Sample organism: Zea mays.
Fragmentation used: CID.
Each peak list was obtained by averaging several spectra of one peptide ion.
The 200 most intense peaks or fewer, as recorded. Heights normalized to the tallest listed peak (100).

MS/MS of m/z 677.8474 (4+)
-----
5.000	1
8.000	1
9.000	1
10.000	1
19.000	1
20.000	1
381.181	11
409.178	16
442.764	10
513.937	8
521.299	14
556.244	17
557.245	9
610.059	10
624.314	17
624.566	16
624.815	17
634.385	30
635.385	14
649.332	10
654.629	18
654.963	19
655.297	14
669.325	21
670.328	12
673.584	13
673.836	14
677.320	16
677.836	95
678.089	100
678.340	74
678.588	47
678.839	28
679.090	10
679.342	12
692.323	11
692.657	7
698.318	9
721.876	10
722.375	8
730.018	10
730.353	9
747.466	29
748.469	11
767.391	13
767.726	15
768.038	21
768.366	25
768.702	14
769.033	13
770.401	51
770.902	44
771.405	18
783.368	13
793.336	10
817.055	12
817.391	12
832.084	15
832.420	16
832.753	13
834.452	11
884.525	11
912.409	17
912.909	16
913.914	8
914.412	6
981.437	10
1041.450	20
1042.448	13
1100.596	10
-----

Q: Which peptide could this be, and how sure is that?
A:
  DVGHFINEEKPNEVSEHIINFIK (0.99)

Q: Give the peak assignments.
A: y4 521.299 | y5 634.385 | y6 747.466 | y7 884.525 | y7^2 442.764 | y9 1100.596 | y12^2 721.876 | y13^2 770.401 | y13^3 513.937 | y14^2 834.452 | y19^3 767.391 | y20^4 610.059 | y21^3 832.084 | y21^4 624.314 | b4 409.178 | b5 556.244 | b6 669.325 | b7 783.368 | b8 912.409 | b9 1041.450 | b17^2 981.437 | b17^3 654.629 | b18^3 692.323 | b19^3 730.018 | b20^3 768.038 | b21^3 817.055 | a4 381.181 | p-17^4 673.584 | p^4 677.836 | b5 13C 557.245 | y21^4 13C 624.566 | y21^4 13C2 624.815 | y5 13C 635.385 | b17^3 13C 654.963 | b17^3 13C2 655.297 | b6 13C 670.328 | p-17^4 13C 673.836 | p^4 13C 678.089 | p^4 13C2 678.340 | p^4 13C3 678.588 | b18^3 13C 692.657 | y12^2 13C 722.375 | b19^3 13C 730.353 | y6 13C 748.469 | y19^3 13C 767.726 | b20^3 13C 768.366 | b20^3 13C2 768.702 | b20^3 13C3 769.033 | y13^2 13C 770.902 | y13^2 13C2 771.405 | b21^3 13C 817.391 | y21^3 13C 832.420 | y21^3 13C2 832.753 | b9 13C 1042.448